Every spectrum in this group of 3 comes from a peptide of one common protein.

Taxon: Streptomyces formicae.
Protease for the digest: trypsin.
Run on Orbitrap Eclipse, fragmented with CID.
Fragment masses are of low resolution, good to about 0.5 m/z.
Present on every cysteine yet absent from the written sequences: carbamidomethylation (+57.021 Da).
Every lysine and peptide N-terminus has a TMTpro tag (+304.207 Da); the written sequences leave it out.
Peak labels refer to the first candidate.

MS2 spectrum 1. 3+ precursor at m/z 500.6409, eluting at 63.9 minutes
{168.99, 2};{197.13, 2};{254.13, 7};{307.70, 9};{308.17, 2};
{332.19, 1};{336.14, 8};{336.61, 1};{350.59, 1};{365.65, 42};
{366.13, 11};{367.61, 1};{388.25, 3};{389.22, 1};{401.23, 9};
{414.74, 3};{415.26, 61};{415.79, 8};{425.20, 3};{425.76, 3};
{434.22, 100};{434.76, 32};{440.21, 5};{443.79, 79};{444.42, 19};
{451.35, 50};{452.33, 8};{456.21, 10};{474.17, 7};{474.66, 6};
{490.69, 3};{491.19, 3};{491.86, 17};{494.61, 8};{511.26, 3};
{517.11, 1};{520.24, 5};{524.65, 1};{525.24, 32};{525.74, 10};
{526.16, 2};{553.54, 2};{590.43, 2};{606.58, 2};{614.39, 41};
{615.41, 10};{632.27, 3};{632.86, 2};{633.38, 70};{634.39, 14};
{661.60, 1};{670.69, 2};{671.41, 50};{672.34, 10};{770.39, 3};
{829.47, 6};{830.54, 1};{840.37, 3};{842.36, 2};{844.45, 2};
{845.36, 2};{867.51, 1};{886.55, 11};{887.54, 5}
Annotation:
307.70 y2++
336.14 y3++
365.65 b5++
415.26 b6++
434.22 y5++
443.79 b7++
451.35 y1
452.33 y1 M+1
494.61 precursor-H2O+++
520.24 b3
525.24 b8++
614.39 y2
633.38 b4
634.39 b4 M+1
671.41 y3
672.34 y3 M+1
770.39 y4
829.47 b6
830.54 b6 M+1
867.51 y5
886.55 b7
887.54 b7 M+1
Matches:
* SGALPVGYK | very high

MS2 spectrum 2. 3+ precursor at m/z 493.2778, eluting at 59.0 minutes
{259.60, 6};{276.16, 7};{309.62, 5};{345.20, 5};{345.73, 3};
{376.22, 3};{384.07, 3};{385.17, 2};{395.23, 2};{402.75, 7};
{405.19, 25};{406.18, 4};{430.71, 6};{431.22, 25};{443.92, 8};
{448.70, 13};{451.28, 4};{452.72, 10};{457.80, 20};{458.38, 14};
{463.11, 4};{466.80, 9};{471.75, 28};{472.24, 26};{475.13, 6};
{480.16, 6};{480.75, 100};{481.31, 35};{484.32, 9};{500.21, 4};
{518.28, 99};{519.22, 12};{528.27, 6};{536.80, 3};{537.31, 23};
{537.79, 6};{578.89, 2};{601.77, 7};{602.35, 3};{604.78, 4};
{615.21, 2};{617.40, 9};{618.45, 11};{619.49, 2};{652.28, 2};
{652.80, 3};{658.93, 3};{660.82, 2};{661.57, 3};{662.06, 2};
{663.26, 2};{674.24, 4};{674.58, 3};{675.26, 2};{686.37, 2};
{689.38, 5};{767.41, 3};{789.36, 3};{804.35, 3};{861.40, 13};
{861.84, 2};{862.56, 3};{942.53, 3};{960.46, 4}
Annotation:
259.60 y4++
276.16 y2
376.22 b1
402.75 b5++
405.19 y3
406.18 y3 M+1
430.71 y8++
471.75 b7-H2O++
480.75 b7++
518.28 y4
519.22 y4 M+1
537.31 b8++
601.77 b9++
617.40 y5
618.45 b3
619.49 b3 M+1
689.38 b4
789.36 y7
804.35 b5
861.40 b6
942.53 b7-H2O
960.46 b7
Matches:
* ALEADGVIETR | very high

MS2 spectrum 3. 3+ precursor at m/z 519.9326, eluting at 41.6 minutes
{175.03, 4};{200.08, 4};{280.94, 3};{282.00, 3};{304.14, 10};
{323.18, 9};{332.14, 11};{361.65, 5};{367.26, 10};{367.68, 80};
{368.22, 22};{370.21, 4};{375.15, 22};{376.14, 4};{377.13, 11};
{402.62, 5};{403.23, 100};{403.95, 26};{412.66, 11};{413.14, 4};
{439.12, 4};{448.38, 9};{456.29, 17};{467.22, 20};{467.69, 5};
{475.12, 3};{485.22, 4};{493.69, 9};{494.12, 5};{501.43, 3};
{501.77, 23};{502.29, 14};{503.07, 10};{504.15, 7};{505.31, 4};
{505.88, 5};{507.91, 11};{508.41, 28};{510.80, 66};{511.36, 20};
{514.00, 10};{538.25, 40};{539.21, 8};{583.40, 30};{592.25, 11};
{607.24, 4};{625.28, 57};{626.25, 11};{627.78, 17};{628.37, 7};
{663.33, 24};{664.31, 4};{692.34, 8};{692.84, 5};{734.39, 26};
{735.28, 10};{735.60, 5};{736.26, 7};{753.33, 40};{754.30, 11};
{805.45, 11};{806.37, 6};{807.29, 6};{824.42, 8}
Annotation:
175.03 y1
304.14 y2
367.68 b5++
375.15 y3
376.14 y3 M+1
377.13 y6++
403.23 b6++
412.66 y7++
448.38 y8++
467.22 b7++
501.77 b8-H2O++
510.80 b8++
514.00 precursor-H2O+++
538.25 y4
539.21 y4 M+1
583.40 b9-H2O++
592.25 b3 or b9++
607.24 y5-H2O
625.28 y5
626.25 y5 M+1
627.78 b10++
663.33 b4
664.31 b4 M+1
692.34 b11++
734.39 b5
735.28 b5 M+1
753.33 y6
754.30 y6 M+1
805.45 b6
824.42 y7
Matches:
* EASAAAQSYAER | very high

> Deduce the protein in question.
Transcriptional regulator, GntR family (KY5_1603c, A0A291Q4H2).

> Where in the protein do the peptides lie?
SGALPVGYK (29-37), ALEADGVIETR (61-71), EASAAAQSYAER (88-99).

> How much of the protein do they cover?
Of 126 residues, they cover 32 (25%).